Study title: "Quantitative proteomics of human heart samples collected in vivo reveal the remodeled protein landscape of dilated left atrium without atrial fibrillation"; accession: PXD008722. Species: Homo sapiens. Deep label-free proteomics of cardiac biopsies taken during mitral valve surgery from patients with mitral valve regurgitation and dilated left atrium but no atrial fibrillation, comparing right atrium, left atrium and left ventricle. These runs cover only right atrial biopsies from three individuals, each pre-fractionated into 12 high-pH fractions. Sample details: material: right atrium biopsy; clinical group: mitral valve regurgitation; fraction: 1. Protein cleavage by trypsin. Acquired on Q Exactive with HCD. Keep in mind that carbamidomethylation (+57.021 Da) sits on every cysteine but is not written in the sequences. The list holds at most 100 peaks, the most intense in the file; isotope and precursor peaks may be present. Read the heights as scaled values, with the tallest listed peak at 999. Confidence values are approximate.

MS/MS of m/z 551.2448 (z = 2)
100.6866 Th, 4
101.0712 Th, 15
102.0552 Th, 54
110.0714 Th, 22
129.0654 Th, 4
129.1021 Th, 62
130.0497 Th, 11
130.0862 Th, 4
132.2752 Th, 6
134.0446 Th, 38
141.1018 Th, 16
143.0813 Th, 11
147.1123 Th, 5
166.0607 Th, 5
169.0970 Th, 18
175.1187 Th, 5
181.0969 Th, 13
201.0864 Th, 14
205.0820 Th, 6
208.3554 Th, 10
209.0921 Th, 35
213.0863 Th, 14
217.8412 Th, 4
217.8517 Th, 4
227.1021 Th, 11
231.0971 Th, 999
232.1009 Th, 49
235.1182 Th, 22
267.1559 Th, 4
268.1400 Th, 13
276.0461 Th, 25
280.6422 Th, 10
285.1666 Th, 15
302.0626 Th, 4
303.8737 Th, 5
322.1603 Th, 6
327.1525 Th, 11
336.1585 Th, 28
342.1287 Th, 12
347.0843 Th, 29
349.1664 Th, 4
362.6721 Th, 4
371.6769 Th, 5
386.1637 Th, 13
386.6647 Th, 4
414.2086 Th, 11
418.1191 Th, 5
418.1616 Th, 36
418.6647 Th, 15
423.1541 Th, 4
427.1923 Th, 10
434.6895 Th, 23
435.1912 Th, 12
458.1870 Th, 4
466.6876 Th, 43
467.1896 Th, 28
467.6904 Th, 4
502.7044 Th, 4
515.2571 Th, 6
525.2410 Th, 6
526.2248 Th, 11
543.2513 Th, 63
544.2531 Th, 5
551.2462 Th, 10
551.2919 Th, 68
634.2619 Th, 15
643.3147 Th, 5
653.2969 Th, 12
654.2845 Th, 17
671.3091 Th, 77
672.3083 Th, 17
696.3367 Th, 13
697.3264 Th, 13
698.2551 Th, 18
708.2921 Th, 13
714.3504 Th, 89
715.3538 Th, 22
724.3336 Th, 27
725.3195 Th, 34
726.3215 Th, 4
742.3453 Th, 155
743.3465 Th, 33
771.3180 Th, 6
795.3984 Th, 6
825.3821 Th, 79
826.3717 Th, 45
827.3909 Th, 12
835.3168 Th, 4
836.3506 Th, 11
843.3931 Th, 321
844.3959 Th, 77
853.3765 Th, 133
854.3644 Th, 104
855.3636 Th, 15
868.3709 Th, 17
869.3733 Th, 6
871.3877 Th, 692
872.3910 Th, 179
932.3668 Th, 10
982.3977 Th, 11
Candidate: QREEQAEPD
Certainty: confident
Other contenders: none found
Modifications: none
Molecular formula: C43H68N14O20
Precursor error: +1.5 ppm
Bonds covered: 7 of 8
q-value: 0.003
Identified fragments: {"101.0712": "a1", "102.0552": "imm. E", "134.0446": "y1", "201.0864": "int(AE)", "209.0921": "int(EP-H2O)", "213.0863": "y2-H2O", "227.1021": "int(EP)", "231.0971": "y2", "232.1009": "y2 isotope", "267.1559": "b2-H2O", "268.1400": "b2-NH3", "285.1666": "b2", "327.1525": "b5-H2O++", "336.1585": "b5++", "342.1287": "y3-H2O", "362.6721": "b6-H2O++", "371.6769": "b6++", "414.2086": "b3", "427.1923": "b7-H2O++", "458.1870": "int(EEQA)", "515.2571": "a4", "525.2410": "b4-H2O", "526.2248": "b4-NH3", "543.2513": "b4", "544.2531": "b4 isotope", "551.2462": "parent++", "643.3147": "a5", "653.2969": "b5-H2O", "654.2845": "b5-NH3", "671.3091": "b5", "672.3083": "b5 isotope", "714.3504": "a6", "715.3538": "a6 isotope", "724.3336": "b6-H2O", "725.3195": "b6-NH3", "726.3215": "b6-NH3 isotope", "742.3453": "b6", "743.3465": "b6 isotope", "843.3931": "a7", "844.3959": "a7 isotope", "853.3765": "b7-H2O", "854.3644": "b7-NH3", "855.3636": "b7-NH3 isotope", "871.3877": "b7", "872.3910": "b7 isotope"}